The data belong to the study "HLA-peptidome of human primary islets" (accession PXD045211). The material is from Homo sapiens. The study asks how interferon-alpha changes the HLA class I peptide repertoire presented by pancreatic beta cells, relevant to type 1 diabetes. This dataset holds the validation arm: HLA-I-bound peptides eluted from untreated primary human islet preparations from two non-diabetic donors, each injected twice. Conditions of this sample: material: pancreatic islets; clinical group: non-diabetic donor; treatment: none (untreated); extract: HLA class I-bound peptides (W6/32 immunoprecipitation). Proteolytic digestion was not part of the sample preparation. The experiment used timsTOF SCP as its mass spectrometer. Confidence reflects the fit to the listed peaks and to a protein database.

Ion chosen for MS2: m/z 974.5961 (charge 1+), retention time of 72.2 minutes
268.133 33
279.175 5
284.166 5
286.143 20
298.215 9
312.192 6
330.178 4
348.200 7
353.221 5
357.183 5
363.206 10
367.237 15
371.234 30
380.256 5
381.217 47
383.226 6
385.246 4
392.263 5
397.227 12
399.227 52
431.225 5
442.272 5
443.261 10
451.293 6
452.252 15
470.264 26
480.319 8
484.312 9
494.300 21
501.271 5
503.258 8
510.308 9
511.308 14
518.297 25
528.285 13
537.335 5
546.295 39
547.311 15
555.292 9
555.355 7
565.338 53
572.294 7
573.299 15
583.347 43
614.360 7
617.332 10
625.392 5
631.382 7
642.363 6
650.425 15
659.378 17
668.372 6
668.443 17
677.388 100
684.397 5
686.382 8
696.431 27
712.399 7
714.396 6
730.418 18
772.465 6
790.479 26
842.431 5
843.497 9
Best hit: AILPTSIFL
Confidence: moderate, 75%
Alternatives: LAVADILFL [very weak, 20%]
Assigned peaks for the leading candidate: 677.388 is y6, 565.338 is b6-H2O, 399.227 is internal LPTS, 583.347 is b6, 546.295 is internal PTSIF, 268.133 is internal PTS-H2O, 696.431 is b7, 790.479 is y7, 286.143 is internal PTS, 668.443 is a7, 659.378 is y6-H2O, 843.497 is b8, 298.215 is b3, 555.355 is a6, 312.192 is internal LPT, 772.465 is y7-H2O, 279.175 is y2, 392.263 is y3